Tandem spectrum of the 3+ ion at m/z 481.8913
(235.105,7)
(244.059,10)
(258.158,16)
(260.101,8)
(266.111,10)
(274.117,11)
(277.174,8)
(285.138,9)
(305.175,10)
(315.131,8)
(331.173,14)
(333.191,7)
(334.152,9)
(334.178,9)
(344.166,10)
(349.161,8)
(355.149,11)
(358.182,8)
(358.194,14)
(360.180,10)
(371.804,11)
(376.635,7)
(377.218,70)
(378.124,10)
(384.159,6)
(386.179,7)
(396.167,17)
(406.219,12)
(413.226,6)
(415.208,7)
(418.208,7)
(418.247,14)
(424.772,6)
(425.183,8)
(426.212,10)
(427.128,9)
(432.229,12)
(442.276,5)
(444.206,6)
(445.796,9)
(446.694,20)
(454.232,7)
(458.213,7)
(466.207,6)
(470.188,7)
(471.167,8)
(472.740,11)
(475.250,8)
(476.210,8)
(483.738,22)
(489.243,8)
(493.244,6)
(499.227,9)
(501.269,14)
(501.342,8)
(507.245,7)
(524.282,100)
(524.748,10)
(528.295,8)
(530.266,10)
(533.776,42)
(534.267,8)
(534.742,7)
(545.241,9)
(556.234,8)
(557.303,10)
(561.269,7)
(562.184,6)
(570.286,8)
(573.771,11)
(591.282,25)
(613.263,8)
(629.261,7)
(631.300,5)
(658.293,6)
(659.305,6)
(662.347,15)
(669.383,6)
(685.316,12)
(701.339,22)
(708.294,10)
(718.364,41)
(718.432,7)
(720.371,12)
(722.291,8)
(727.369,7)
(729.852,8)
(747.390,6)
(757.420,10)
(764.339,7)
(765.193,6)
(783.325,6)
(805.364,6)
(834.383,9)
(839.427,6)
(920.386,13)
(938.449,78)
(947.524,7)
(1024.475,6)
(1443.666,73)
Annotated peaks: y(3)+ = 377.218, y(4)+ = 524.282, y(5)++ = 331.173, y(6)+ = 718.364, y(8)+ = 938.449, y(9)++ = 533.776, y(10)++ = 591.282, b(3)+ = 378.124, b(7)+ = 783.325, b(8)+ = 920.386, y(2)-H2O+ = 258.158, y(6)-NH3+ = 701.339, b(5)-H2O+ = 545.241, b(6)-H2O+ = 708.294, b(6)-NH3++ = 355.149, a(2)+ = 235.105, precursor-NH3+++ = 476.210, precursor+ = 1443.666, HFT internal = 386.179
Possible sequences:
1. DFDKGYGHFTTR, 0.99
Mods: none; Chemical formula: C65H90N18O20; Calculated monoisotopic mass: 1442.6579 Da; Cleavages seen: 7 of 11; Protein: Sulfite reductase, beta subunit (cysI, A0A0H3C5T3); Protein positions: 77-88; Precursor neutral mass: 1442.652 Da; Residues whose order the peaks leave open: D1-F2, G5-Y6, T10-R12

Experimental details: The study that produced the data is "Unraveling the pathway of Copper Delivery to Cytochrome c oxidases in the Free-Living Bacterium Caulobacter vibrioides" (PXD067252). Material from Caulobacter vibrioides NA1000 was analysed. Experimental condition: strain: NA1000; material: whole cells. The digesting enzyme was trypsin. The experiment used timsTOF Pro as its mass spectrometer.